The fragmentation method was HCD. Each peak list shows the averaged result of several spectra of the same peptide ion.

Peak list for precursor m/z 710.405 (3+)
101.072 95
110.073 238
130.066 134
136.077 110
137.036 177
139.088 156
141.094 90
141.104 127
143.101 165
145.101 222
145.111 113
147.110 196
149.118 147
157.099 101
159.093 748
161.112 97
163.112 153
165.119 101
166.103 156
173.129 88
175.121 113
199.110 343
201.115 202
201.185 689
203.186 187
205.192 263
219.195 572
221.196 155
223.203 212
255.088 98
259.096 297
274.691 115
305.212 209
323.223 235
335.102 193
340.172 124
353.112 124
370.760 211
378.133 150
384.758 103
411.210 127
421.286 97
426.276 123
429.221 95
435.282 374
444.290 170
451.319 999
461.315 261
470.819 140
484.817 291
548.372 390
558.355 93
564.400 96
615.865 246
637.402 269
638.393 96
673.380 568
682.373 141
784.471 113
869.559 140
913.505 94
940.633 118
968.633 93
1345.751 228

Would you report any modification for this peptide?
Modified: yes (an iTRAQ 8-plex tag on the N-terminus and an iTRAQ 8-plex tag on K12).

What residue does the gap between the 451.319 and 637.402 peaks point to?
The residue matching the gap of 186.083 is tryptophan (W), residue mass 186.079.

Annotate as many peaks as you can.
159.09 immonium W | 305.21 tag ion | 378.13 int FDD | 384.76 b4++ | 426.28 b5-H2O++ | 435.28 b5++ | 451.32 y1 | 461.32 b1 | 484.82 b6++ | 615.87 b8++ | 637.40 y2 | 638.39 b3-NH3 | 673.38 b9++ | 784.47 y3 | 869.56 b5 | 940.63 a6 | 968.63 b6 | 1345.75 b9

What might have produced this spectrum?
[iTRAQ8plex]-RPPITVFDDFWK[iTRAQ8plex] - confident, 99%

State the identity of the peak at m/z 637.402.
The annotation at m/z 637.402 is y2, which stands for the last 2 residues (WK), charge 1+.

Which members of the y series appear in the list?
y1, y2 and y3.

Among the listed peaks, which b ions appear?
b1, b4, b5, b6, b8 and b9.